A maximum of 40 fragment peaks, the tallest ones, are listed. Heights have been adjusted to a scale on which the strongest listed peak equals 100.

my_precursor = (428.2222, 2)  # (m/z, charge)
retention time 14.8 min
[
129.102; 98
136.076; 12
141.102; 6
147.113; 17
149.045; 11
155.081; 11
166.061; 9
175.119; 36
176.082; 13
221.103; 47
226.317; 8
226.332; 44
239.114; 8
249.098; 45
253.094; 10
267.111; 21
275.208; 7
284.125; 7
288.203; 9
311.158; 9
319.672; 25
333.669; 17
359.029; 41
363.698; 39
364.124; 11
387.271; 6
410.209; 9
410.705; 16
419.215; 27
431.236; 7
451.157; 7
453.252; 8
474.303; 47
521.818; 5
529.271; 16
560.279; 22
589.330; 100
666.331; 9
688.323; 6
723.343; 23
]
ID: EHDSVLR (90%)
Intensity explained: 42%
Protein: Aspartate aminotransferase, cytoplasmic (Got1, P13221)
Protein positions: 277-283
Protein's organism: Rattus norvegicus
Residues the ladder does not order: none
Ions assigned: 175.12: y1 | 239.11: a2 | 249.10: b2-H2O | 253.09: internal HD | 267.11: b2 | 288.20: y2 | 363.70: y6(2+) | 364.12: b3-H2O | 387.27: y3 | 419.22: parent-H2O(2+) | 451.16: b4-H2O | 474.30: y4 | 589.33: y5

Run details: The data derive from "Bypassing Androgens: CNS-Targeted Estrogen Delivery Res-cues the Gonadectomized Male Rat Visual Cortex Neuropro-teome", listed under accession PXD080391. The sample comes from Rattus norvegicus. Visual cortex homogenized in 8 M urea, reduced, alkylated, trypsin digested, C18 cleanup; nanoLC on PepMap Neo C18 with Orbitrap Exploris 480, positive mode, DDA (90 min gradient) and DIA (60 min, variable 8 m/z windows). The sample: strain: Brown Norway; material: visual cortex. The enzyme used for digestion was trypsin. MS instrument: Orbitrap Exploris 480.